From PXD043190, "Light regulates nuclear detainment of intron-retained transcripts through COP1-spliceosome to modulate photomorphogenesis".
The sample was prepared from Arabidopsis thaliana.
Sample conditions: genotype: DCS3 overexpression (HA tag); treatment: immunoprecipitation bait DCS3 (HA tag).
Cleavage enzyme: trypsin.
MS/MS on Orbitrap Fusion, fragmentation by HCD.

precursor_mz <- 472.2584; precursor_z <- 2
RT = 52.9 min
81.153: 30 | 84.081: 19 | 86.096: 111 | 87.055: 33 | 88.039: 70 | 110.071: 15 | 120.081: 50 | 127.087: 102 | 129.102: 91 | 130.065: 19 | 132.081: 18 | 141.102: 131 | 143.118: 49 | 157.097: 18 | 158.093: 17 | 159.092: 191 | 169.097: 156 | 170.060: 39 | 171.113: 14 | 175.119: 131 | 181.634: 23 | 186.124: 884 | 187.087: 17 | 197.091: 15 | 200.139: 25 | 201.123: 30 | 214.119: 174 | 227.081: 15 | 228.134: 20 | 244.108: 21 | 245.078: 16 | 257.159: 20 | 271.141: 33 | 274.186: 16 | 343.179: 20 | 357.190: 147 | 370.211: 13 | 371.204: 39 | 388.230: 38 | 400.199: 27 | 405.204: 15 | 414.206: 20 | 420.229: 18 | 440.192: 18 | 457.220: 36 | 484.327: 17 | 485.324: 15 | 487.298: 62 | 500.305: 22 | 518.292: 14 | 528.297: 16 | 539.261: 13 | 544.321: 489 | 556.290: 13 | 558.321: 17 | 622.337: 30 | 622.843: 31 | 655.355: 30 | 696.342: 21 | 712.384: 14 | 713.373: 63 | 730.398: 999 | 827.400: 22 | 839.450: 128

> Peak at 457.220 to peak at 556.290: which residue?
Gap 99.070: valine (V), residue mass 99.068.

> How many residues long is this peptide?
Residue count: 8.

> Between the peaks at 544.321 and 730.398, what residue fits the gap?
The separation is 186.077, consistent with tryptophan (W) at residue mass 186.079.

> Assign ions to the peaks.
87.055 = a1, 129.102 = internal-GV-CO, 157.097 = internal-GV, 158.093 = y1-NH3, 159.092 = Imm-W, 175.119 = y1, 186.124 = a2, 197.091 = b2-NH3, 214.119 = b2, 244.108 = internal-WG, 257.159 = y2-NH3, 271.141 = internal-GVN, 274.186 = y2, 343.179 = internal-VWG, 357.190 = y6-NH3++, 370.211 = internal-GVNV, 371.204 = y3-NH3, 388.230 = y3, 400.199 = b3, 440.192 = b4-NH3, 457.220 = b4, 487.298 = y4, 528.297 = a5, 539.261 = b5-NH3, 544.321 = y5, 556.290 = b5, 713.373 = y6-NH3, 730.398 = y6

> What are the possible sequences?
* NVWGVNVR (0.99)